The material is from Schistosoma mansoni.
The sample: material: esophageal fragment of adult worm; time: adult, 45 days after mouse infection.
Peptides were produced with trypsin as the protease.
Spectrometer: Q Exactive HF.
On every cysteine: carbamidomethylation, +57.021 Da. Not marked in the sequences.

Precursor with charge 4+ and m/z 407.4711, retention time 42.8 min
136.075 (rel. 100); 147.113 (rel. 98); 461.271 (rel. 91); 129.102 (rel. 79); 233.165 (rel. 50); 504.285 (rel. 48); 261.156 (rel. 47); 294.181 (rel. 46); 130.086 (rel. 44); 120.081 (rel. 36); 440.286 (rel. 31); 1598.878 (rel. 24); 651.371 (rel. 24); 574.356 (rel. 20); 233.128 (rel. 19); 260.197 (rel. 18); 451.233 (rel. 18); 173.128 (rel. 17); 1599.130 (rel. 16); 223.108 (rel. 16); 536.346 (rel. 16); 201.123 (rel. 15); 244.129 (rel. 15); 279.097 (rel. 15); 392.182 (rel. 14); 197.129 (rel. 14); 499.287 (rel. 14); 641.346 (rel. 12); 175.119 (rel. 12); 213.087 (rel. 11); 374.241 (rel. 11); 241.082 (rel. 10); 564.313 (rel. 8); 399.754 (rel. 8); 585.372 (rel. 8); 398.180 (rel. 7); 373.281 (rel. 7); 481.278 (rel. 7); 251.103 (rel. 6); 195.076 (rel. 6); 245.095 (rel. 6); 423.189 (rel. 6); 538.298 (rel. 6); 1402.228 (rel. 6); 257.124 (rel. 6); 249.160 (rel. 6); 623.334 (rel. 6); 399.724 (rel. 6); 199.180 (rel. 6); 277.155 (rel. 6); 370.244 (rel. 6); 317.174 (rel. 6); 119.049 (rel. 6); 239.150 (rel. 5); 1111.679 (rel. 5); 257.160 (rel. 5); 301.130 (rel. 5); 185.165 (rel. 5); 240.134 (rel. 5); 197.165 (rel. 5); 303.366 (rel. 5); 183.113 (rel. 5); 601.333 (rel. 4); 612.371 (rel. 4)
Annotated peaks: y1 = 147.113, y2 = 260.197, y4 = 504.285, y5 = 641.346, y7++ = 451.233, b2 = 257.160, b3 = 370.244, b4 = 499.287, b5 = 612.371, y1-H2O = 129.102, y1-NH3 = 130.086, y4-CH4SO = 440.286, b2-H2O = 239.150, b2-NH3 = 240.134, b2-H2O++ = 120.081, b4-H2O = 481.278, PYH internal = 398.180, imm. Y = 136.075
Sequences that fit: {"KQLELNPYHPM[Oxidation]IK": "99%"}
Chemical formula: C74H119N19O20S
Matched intensity: 45%
Measured neutral mass: 1625.855 Da
Stretches of unproven order: K1-Q2, P7-Y8, P10-M11